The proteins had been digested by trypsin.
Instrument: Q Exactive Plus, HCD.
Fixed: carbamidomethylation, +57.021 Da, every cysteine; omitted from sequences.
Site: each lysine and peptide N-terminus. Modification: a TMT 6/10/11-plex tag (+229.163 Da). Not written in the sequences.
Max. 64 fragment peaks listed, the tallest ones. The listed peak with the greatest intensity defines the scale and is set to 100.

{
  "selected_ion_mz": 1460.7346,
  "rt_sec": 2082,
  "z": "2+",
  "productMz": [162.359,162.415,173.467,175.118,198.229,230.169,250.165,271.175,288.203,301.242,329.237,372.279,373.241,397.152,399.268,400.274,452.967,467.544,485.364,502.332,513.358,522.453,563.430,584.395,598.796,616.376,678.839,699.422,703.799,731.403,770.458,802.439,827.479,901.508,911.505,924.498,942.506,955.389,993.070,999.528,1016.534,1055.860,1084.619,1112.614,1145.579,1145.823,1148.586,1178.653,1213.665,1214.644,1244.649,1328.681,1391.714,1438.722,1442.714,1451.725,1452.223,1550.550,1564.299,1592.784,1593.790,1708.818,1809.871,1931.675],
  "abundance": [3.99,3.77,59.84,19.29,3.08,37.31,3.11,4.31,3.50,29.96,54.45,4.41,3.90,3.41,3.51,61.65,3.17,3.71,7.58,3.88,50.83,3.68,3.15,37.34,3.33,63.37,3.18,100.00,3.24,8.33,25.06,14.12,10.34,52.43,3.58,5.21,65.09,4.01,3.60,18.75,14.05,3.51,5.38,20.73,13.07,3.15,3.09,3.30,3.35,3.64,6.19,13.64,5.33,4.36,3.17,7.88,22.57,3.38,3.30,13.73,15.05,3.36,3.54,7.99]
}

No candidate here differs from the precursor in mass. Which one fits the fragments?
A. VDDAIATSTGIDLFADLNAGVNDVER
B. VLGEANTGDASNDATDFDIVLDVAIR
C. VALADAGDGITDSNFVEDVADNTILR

Candidate C. Matched ions (b and y): 2 for A, 5 for B and 24 for C.

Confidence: 0.99
Peak identities: 175.12 is y1+, 230.17 is whole tag, 271.18 is y2-NH3+, 288.20 is y2+, 301.24 is a1+, 329.24 is b1+, 372.28 is a2+, 400.27 is b2+, 485.36 is a3+, 502.33 is y4+, 513.36 is b3+, 584.40 is b4+, 616.38 is y5+, 699.42 is b5+, 731.40 is y6+, 770.46 is b6+, 802.44 is y7+, 827.48 is b7+, 901.51 is y8+, 924.50 is b8-H2O+, 942.51 is b8+, 999.53 is b9+, 1016.53 is y9+, 1084.62 is a10+, 1112.61 is b10+, 1145.58 is y10+, 1213.67 is b11+, 1244.65 is y11+, 1328.68 is b12+, 1391.71 is y12+, 1451.73 is parent-H2O++, 1452.22 is parent-NH3++, 1592.78 is y14+, 1593.79 is y14+ M+1